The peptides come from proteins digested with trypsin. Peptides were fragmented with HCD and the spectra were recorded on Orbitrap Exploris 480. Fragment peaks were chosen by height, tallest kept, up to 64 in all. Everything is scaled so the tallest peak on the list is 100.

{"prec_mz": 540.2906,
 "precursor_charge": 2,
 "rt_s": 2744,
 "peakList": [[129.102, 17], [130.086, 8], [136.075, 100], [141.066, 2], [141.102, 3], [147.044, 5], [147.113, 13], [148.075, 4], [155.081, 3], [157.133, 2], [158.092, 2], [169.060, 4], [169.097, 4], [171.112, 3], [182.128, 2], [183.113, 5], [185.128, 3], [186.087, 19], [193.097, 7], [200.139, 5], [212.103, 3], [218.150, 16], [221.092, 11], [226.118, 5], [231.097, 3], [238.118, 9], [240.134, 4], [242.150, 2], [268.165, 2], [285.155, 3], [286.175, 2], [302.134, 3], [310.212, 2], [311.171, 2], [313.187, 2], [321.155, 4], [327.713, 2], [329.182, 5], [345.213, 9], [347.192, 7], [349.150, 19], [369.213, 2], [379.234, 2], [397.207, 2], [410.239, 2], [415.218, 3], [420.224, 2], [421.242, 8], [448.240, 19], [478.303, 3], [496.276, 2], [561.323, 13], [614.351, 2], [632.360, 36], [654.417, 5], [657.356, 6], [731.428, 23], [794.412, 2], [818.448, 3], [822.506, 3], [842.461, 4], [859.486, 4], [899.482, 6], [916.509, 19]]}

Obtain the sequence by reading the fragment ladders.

The precursor ion at m/z 540.2906 carries charge 2+, so its neutral mass is 1078.567 Da.

Stepping through the y ions from the C-terminus, beginning from water plus a proton (19.018):
y1 147.113: +128.095 = K
y2 218.150: +71.037 = A
y3 347.192: +129.042 = E
y4 448.240: +101.048 = T
y5 561.323: +113.083 = L/I
y6 632.360: +71.037 = A
y7 731.428: +99.068 = V
y8 859.486: +128.058 = Q
y9 916.509: +57.023 = G
Beyond the last y ion, up to the whole peptide (MH+): 163.06 = Y

Start at 1.007 (a proton) and follow the b series from the N-terminus:
b2 221.092: +220.085 = a gap consistent with G + Y
b3 349.150: +128.058 = Q

The matching peptide is YGQVALTEAK; 1078.566 Da is its calculated mass. The mass differences alone cannot distinguish L from I.

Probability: 99%
Annotated peaks:
m/z 129.102: y1-H2O+
m/z 130.086: y1-NH3+
m/z 136.075: imm(Y)
m/z 147.113: y1+
m/z 157.133: AL-CO internal
m/z 158.092: GQ-CO internal
m/z 171.112: VA internal
m/z 185.128: AL internal
m/z 186.087: GQ internal
m/z 193.097: a2+
m/z 200.139: y2-H2O+
m/z 218.150: y2+
m/z 221.092: b2+
m/z 231.097: TE internal
m/z 268.165: ALT-H2O internal
m/z 285.155: GQV internal
m/z 286.175: ALT internal
m/z 302.134: TEA internal
m/z 321.155: a3+
m/z 329.182: y3-H2O+
m/z 347.192: y3+
m/z 349.150: b3+
m/z 415.218: ALTE internal
m/z 421.242: y8-H2O++
m/z 448.240: y4+
m/z 561.323: y5+
m/z 614.351: y6-H2O+
m/z 632.360: y6+
m/z 731.428: y7+
m/z 842.461: y8-NH3+
m/z 859.486: y8+
m/z 899.482: y9-NH3+
m/z 916.509: y9+